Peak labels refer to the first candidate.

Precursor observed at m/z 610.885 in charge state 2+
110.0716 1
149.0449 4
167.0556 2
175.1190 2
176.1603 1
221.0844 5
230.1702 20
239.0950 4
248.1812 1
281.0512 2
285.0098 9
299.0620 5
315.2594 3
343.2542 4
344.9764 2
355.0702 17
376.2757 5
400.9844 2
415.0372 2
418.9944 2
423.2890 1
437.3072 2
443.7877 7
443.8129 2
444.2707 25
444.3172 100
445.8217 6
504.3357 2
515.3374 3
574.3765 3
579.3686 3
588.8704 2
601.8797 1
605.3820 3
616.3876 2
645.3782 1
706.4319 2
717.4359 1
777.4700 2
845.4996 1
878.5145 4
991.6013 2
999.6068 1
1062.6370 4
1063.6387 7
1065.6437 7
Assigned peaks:
  376.2757 y1
  504.3357 y2
  605.3820 y3
  706.4319 y4
  777.4700 y5
  878.5145 y6
  343.2542 b1
  515.3374 b3
  616.3876 b4
  717.4359 b5
  845.4996 b6
  315.2594 a1
  601.8797 precursor-H2O(2+)
  230.1702 cleaved tag
Sequences that fit:
* [TMT6plex]-LTATTQK[TMT6plex], high
Modified residues: a TMT 6/10/11-plex tag on the N-terminus and a TMT 6/10/11-plex tag on K7
Molecular formula: C48[13C]8H99N11[15N]2O16
Calculated mass: 1219.7542 Da
Cleavages seen: 6 of 6
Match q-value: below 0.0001
Source protein: Nucleoprotein TPR (Tpr, F1MA98)
Residues: 749-755

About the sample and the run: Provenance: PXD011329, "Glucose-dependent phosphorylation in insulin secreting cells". Organism: Rattus norvegicus. Conditions of this sample: strain: INS-1E; material: cell lysate; medium: Krebs-Ringer bicarbonate HEPES buffer; multiplexed conditions: high glucose 16.7 mM and low glucose 2.5 mM at 5, 30 and 60 min. Peptides were produced with trypsin as the protease. Tandem mass spectra were obtained on LTQ Orbitrap Elite.